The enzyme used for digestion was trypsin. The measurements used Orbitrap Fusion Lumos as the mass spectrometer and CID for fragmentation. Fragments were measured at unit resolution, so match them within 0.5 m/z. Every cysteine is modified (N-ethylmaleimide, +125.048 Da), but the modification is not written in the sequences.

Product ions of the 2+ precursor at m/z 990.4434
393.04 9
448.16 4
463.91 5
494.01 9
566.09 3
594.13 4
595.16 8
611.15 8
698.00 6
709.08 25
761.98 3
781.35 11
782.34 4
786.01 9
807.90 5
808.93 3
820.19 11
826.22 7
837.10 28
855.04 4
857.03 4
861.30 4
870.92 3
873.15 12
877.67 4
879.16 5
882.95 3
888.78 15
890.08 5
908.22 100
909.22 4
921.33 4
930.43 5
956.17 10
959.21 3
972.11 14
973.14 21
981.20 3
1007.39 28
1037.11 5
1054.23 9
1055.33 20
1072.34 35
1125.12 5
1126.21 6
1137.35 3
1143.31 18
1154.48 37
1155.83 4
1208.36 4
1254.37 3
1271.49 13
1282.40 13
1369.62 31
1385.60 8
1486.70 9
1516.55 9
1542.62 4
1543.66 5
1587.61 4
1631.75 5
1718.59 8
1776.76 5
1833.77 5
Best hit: AYNDFSQFVAQNTTMDK 0.99
PTMs: none; Error: -0.4 ppm; Share of listed intensity explained: 78%
Matched peaks: y3 at 393.04; b4 at 463.91; y4 at 494.01; b5-NH3 at 594.13; y5 at 595.16; b5 at 611.15; b6 at 698.00; y6 at 709.08; y7-NH3 at 820.19; b7 at 826.22; y7 at 837.10; y15^2 at 873.15; y8 at 908.22; y8+i at 909.22; b8-NH3 at 956.17; b8 at 973.14; precursor-H2O^2 at 981.20; y9 at 1007.39; b9-H2O at 1054.23; b9-NH3 at 1055.33; b9 at 1072.34; b10-NH3 at 1126.21; y10-NH3 at 1137.35; b10 at 1143.31; y10 at 1154.48; b11-NH3 at 1254.37; b11 at 1271.49; y11 at 1282.40; y12 at 1369.62; b12 at 1385.60; b13 at 1486.70; y13 at 1516.55; b14 at 1587.61; y14 at 1631.75; b15 at 1718.59; b16 at 1833.77